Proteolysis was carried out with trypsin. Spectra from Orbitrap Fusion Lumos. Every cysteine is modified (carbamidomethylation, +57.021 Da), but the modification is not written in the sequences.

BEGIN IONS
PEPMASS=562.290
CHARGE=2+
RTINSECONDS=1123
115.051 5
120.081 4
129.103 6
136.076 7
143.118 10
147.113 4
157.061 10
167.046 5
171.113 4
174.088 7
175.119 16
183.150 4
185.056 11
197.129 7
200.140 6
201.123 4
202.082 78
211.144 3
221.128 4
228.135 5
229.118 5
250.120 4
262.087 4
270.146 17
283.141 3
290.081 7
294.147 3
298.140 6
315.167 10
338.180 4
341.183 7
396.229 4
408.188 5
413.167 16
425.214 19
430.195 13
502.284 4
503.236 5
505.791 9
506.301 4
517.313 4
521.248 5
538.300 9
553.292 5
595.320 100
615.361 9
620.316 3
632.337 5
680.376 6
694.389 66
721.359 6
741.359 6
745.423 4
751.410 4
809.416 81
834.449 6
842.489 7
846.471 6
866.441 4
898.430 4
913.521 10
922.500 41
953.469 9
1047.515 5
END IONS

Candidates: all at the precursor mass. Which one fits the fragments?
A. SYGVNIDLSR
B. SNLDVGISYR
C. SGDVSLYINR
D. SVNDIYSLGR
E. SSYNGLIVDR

B = SNLDVGISYR. How many b and y ions does each candidate match? 1 for A, 11 for B, 1 for C, 2 for D and 2 for E.

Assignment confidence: 0.99
Identified fragments: 136.076 (imm. Y), 143.118 (internal GI-CO), 171.113 (internal GI), 174.088 (a2+), 175.119 (y1+), 185.056 (b2-NH3+), 200.140 (internal NL-CO), 201.123 (internal IS), 202.082 (b2+), 228.135 (internal NL), 229.118 (internal LD), 298.140 (b3-NH3+), 315.167 (b3+), 338.180 (y2+), 408.188 (y3-NH3+), 413.167 (b4-NH3+), 425.214 (y3+), 430.195 (b4+), 538.300 (y4+), 553.292 (precursor-H2O++), 595.320 (y5+), 694.389 (y6+), 809.416 (y7+), 922.500 (y8+)